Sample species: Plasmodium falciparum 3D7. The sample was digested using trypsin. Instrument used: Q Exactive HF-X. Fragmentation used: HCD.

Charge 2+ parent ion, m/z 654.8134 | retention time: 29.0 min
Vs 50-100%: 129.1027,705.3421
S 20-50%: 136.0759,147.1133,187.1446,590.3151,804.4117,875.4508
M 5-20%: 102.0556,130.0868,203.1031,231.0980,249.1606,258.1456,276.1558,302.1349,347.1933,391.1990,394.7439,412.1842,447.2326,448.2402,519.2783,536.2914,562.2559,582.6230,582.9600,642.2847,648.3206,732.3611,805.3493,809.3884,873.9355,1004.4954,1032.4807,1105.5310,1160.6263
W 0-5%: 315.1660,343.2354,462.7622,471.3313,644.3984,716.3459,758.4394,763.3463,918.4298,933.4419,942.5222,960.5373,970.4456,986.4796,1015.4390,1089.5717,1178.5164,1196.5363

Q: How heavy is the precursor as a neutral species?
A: 1307.612 Da, where the mass equals 2 times (m/z − 1.00728).

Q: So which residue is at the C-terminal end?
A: K = lysine.

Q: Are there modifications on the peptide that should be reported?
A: None.

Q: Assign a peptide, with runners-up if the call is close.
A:
#1 IYNIYHDNEK	near certain, 99%

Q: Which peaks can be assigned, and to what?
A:
ion	m/z
y1	147.1133
y2	276.1558
y5	642.2847
y6	805.3493
y7	918.4298
y8	1032.4807
b3	391.1990
b6	804.4117
y1-18	129.1027
y1-17	130.0868
y2-18	258.1456
y9-17	1178.5164
a2	249.1606
imm E	102.0556
imm Y	136.0759

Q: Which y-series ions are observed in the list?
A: y1, y2, y5, y6, y7 and y8.

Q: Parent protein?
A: RNA-binding protein, putative (PF3D7_0929200, C0H570), residues 71 to 80.